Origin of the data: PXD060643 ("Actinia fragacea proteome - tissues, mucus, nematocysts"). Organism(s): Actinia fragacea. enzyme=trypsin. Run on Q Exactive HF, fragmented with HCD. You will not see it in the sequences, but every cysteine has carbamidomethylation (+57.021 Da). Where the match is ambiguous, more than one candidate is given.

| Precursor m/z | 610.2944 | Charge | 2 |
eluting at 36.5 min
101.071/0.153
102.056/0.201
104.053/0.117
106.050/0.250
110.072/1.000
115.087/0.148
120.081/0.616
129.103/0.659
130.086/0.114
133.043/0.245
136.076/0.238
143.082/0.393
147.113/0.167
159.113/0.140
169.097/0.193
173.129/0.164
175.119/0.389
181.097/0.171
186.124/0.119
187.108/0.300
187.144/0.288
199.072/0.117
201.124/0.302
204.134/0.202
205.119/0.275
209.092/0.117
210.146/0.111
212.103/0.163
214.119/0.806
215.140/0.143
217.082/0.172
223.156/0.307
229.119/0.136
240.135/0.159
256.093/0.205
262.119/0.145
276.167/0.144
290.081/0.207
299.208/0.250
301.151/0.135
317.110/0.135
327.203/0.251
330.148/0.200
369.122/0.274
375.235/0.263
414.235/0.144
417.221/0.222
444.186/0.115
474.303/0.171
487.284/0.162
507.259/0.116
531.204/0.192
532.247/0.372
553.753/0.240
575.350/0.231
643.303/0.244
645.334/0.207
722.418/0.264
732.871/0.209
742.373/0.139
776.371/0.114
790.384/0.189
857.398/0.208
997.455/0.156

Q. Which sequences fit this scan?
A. AAALSGGDVDASVS (0.99)

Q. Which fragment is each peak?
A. y1 at 106.05, a2 at 115.09, b2 at 143.08, a3 at 186.12, y2-H2O at 187.11, y2 at 205.12, b3 at 214.12, a4 at 299.21, int(SGGD) at 317.11, b4 at 327.20, b5 at 414.24, b8 at 643.30, b9 at 742.37, b10 at 857.40, b12-H2O at 997.46